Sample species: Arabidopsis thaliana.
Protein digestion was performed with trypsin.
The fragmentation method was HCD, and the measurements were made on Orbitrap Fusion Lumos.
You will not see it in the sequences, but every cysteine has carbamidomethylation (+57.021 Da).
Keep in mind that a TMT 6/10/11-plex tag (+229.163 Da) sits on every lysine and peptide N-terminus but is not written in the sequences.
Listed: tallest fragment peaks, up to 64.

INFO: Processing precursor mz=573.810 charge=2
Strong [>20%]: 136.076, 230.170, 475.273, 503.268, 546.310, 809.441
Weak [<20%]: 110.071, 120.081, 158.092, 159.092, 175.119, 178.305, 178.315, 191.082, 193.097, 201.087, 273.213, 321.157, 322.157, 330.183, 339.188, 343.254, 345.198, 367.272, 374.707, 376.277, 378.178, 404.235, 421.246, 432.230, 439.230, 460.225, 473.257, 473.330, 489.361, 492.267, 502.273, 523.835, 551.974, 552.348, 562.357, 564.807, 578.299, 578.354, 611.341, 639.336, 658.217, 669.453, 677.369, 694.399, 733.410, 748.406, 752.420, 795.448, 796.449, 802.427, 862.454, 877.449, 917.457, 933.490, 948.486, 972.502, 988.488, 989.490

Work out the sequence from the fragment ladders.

For the precursor at m/z 573.810 in charge state 2+, the neutral mass is 1145.605 Da.

The b series is read from the N-terminus and starts from a proton (1.007):
b1 345.198: +344.191 = D with the terminal +229.16
b2 492.267: +147.069 = F
b3 639.336: +147.069 = F
b4 752.420: +113.084 = L/I
b5 809.441: +57.021 = G
b6 972.502: +163.061 = Y
End of the b ladder to MH+ - H2O: 156.10 = R

Matched peptide: DFFLGYR. Calculated mass: 1145.607 Da. The steps do not tell L from I, so the letters chosen there are not shown by the ladders.

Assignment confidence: 99%
What each peak is:
120.081	imm(F)
136.076	imm(Y)
158.092	y1-NH3
175.119	y1
230.170	intact tag
321.157	y2-NH3
345.198	b1
378.178	y3-NH3
492.267	b2
564.807	precursor-H2O 2+
611.341	a3
639.336	b3
752.420	b4
802.427	y6
809.441	b5
972.502	b6